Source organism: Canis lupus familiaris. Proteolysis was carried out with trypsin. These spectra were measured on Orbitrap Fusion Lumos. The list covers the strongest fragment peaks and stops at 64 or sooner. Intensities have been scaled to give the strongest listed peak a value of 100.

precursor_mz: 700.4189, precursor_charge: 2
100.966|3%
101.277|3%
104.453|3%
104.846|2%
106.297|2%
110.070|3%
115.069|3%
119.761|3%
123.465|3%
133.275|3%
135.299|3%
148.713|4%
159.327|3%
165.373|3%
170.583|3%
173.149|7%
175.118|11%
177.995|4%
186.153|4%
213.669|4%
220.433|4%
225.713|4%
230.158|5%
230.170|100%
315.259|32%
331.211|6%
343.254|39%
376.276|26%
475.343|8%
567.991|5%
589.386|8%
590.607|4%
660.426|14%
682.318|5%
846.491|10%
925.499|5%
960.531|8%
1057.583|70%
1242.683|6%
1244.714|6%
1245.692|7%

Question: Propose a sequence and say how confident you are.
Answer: [+229.1629]-IPNGEANVK[+229.1629]
Match confidence: 0.99
Alternatives: nothing close

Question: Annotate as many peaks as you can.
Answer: cleaved tag (230.17), a1 (315.26), b1 (343.25), y1 (376.28), y2 (475.34), y3 (589.39), y4 (660.43), y6 (846.49), b7 (925.50), y7 (960.53), y8 (1057.58)

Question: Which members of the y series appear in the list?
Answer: y1, y2, y3, y4, y6, y7 and y8.